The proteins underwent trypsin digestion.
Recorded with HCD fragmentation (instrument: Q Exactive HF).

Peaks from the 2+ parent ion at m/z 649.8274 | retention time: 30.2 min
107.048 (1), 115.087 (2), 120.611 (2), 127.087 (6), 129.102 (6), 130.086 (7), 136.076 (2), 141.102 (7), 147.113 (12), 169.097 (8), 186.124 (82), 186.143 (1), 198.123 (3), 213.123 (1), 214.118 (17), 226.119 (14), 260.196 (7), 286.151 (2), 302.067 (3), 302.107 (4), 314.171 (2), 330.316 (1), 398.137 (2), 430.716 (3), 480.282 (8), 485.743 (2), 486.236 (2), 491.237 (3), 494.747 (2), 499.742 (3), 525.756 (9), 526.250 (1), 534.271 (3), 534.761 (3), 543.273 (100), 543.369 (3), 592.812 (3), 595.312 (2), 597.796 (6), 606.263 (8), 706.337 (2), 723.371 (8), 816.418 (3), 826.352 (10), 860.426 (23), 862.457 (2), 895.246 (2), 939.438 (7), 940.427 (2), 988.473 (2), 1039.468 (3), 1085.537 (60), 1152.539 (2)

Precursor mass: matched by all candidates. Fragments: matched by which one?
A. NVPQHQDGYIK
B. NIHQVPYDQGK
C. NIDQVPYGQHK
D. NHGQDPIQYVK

Answer A: NVPQHQDGYIK.

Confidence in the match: near certain
Peak labels:
y1-18 129.102
y1-17 130.086
imm(Y) 136.076
y1 147.113
a2 186.124
int. PQ-28 198.123
b2 214.118
int. PQ 226.119
y2 260.196
y7^2+ 430.716
y4 480.282
y8-18^2+ 485.743
y8-17^2+ 486.236
int. PQHQ 491.237
y8^2+ 494.747
y9-18^2+ 534.271
y9-17^2+ 534.761
y9^2+ 543.273
y10^2+ 592.812
y5 595.312
int. PQHQD 606.263
y6-17 706.337
y6 723.371
y7 860.426
y8 988.473
b9 1039.468
y9 1085.537
b10 1152.539